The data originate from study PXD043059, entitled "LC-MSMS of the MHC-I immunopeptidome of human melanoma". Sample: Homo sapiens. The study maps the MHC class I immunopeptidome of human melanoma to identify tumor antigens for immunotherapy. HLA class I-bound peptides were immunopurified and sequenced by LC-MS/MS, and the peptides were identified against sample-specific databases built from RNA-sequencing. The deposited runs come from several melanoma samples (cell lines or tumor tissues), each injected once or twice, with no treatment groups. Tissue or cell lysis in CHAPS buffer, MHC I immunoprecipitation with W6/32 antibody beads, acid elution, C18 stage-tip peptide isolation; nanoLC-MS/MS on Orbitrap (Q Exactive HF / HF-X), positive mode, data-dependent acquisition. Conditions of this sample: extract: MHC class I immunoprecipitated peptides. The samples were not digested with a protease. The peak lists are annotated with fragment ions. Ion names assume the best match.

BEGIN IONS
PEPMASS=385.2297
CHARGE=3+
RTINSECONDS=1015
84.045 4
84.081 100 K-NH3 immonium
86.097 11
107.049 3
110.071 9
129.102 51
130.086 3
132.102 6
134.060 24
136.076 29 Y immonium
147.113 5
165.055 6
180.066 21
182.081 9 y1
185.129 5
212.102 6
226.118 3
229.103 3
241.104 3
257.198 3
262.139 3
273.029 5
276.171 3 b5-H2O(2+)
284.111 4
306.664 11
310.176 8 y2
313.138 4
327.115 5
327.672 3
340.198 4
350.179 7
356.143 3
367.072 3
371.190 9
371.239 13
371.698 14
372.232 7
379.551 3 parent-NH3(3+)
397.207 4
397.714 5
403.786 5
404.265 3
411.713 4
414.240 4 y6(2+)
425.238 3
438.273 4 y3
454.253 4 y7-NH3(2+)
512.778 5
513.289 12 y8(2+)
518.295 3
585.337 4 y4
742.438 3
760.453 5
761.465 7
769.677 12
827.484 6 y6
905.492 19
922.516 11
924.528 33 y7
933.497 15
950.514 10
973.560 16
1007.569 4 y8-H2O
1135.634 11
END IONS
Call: KTPNKFKKY (99%)
Modifications: none | Chemical formula: C55H88N14O13 | Calculated mass: 1152.6655 Da | Precursor mass error: +1.5 ppm | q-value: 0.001 | From protein: Histone RNA hairpin-binding protein (SLBP, Q14493) | Residues: 170-178 | Order taken from the database: N4-K5